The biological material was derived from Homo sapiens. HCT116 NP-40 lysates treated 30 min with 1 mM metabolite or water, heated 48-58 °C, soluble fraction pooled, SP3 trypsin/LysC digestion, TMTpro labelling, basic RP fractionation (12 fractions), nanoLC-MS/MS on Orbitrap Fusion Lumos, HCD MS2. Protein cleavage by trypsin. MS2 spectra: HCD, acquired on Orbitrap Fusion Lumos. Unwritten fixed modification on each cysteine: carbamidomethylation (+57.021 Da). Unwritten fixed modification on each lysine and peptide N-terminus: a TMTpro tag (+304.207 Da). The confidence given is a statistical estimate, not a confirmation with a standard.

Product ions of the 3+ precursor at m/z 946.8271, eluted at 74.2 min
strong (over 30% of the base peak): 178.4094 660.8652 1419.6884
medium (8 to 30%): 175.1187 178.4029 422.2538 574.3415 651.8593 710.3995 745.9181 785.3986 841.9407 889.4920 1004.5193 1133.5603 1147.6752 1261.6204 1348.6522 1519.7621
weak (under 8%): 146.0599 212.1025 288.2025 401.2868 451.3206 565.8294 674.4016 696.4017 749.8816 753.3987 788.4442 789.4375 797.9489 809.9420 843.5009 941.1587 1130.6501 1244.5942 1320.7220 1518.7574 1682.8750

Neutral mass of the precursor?
2837.459 Da [(m/z − 1.00728) × 3].

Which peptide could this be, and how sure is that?
RPLGDSLSW(kyn)VASQEDTNCILLR
Certainty: 0.90

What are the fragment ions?
mz,ion
660.87,b9^2+
1419.69,y12
1348.65,y11
710.40,b10^2+
889.49,y7
1133.56,y9
745.92,b11^2+
422.25,b5^2+
1004.52,y8
175.12,y1
1261.62,y10
651.86,b9-18^2+
1519.76,y13 iso1
789.44,b12^2+
1320.72,b9
1518.76,y13
941.16,parent-17^3+
1244.59,y10-17
401.29,y3
843.50,b5
788.44,y6
288.20,y2
1130.65,b8
565.83,b8^2+
674.40,y5

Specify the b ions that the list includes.
b5, b8, b9, b10, b11 and b12.

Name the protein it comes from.
Protein Mis18-alpha (MIS18A, Q9NYP9), residues 90 to 111.

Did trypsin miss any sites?
The peptide contains none.